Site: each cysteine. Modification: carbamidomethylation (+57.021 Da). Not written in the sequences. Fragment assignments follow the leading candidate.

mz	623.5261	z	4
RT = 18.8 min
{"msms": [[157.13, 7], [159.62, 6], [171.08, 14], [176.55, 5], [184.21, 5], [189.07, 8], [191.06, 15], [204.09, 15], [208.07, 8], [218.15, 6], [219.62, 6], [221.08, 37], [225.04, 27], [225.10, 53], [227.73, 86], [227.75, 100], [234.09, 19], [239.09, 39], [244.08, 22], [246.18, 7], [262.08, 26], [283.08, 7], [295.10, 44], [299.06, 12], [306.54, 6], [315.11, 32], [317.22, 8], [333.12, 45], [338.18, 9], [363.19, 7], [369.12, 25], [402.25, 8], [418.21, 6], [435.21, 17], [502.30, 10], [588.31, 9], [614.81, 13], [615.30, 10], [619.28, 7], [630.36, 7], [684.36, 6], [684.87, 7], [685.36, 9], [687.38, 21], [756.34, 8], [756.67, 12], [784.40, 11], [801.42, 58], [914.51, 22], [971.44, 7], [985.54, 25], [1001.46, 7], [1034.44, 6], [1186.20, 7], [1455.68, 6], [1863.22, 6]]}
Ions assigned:
y3 +LNR	402.25
y5 +AD	588.31
y6^2 +H	363.19
y8^2 +GS	435.21
y22^3	756.34
b2 +SH	225.10
b3 +L	338.18
y22^3+i	756.67
Match: SHLAEDSQTHSADGADGSHADLNR, probability 0.90
Modified residues: none
Precursor error: -0.1 ppm
Share of listed intensity explained: 12%
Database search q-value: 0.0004
Precursor neutral mass: 2490.075 Da
Likely interfering peptide: CTAINGQGQAVK (2+, m/z 623.81): y2 246.18, b2 262.08, y3 317.22, b3 333.12, y5 502.30, y6 630.36, y7 687.38, y8 801.42, y9 914.51, y10 985.54

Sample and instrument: Proteins were subjected to digestion with trypsin. These are HCD spectra.